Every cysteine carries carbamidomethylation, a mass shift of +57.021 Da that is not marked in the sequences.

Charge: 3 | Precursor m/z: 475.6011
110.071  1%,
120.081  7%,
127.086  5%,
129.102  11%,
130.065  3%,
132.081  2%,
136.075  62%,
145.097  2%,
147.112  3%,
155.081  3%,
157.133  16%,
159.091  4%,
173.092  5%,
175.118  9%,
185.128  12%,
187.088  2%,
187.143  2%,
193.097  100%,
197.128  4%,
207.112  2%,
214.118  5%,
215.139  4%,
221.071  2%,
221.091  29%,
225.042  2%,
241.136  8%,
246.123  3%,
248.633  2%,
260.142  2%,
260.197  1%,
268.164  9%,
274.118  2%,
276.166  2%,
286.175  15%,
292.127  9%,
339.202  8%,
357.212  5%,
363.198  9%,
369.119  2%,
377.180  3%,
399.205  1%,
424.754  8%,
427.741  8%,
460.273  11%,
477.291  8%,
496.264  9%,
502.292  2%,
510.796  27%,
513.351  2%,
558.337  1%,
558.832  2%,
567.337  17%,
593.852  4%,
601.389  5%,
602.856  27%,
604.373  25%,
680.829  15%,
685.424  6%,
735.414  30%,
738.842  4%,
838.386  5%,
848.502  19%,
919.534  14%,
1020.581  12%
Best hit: GYALTAIMKLSTR
Certainty: 50%
Also possible: GYALTALMKLSTR (prob. 50%)
I/L variants: identical fragment masses.
Neutral mass: 1423.781 Da
Explained peaks, assuming the first:
* 175.118 = y1
* 276.166 = y2
* 363.198 = y3
* 604.373 = y5
* 735.414 = y6
* 848.502 = y7
* 424.754 = y7^2
* 919.534 = y8
* 460.273 = y8^2
* 1020.581 = y9
* 510.796 = y9^2
* 567.337 = y10^2
* 602.856 = y11^2
* 221.091 = b2
* 292.127 = b3
* 558.337 = y10-H2O^2
* 593.852 = y11-H2O^2
* 274.118 = b3-H2O
* 193.097 = a2
* 145.097 = internal-TA-CO
* 155.081 = internal-TA-H2O
* 157.133 = internal-AL-CO
* 173.092 = internal-TA
* 185.128 = internal-AL
* 187.143 = internal-LT-CO
* 197.128 = internal-LT-H2O
* 215.139 = internal-LT
* 260.142 = internal-MK
* 268.164 = internal-ALT-H2O
* 286.175 = internal-ALT
* 357.212 = internal-ALTA
* 136.075 = Imm-Y

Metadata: The sample was prepared from Homo sapiens. Proteolysis: trypsin. Method used for fragmentation: HCD.